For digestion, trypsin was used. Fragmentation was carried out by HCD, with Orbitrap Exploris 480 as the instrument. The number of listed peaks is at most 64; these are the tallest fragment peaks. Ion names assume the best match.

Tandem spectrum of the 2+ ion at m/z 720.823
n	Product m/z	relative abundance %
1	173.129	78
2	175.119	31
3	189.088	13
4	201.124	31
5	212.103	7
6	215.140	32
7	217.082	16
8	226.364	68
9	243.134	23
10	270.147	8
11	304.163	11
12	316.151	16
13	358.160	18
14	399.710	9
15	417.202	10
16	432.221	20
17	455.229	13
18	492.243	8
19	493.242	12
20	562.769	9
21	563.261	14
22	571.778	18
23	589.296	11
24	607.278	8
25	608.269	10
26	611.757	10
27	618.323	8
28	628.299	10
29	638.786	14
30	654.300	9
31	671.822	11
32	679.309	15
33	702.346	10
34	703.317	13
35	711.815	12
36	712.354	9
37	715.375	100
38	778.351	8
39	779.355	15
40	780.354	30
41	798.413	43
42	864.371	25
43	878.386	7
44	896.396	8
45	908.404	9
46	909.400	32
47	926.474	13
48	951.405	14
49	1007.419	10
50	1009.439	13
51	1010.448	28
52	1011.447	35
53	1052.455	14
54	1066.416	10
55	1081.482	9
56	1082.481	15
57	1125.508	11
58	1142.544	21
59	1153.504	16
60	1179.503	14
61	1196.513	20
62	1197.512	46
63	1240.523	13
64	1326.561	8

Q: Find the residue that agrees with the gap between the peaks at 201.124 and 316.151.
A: The residue mass of aspartate (D) is 115.027, which matches the gap of 115.027.

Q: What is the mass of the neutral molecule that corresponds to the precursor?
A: 1439.631 Da, the result of (m/z minus 1.00728) times 2.

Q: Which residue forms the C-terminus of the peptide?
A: That is arginine (R).

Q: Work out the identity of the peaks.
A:
175.119,y1
304.163,y2
432.221,y3
618.323,y5
715.375,y6
896.396,y7
1125.508,y9
563.261,y9++
1240.523,y10
201.124,b2
316.151,b3
417.202,b4
1009.439,b9
798.413,y7-H3PO4
878.386,y7-H2O
399.710,y7-H3PO4++
926.474,y8-H3PO4
1007.419,y8-NH3
1142.544,y10-H3PO4
571.778,y10-H3PO4++
611.757,y10-H2O++
628.299,b6-H3PO4
173.129,a2
711.815,prec-H2O++
189.088,internal DT-CO
217.082,internal DT

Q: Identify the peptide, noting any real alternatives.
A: SIDTQT[Phospho]PSVQER 0.99

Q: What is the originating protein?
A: Glucocorticoid-induced transcript 1 protein (GLCCI1, Q86VQ1), residues 345 to 356.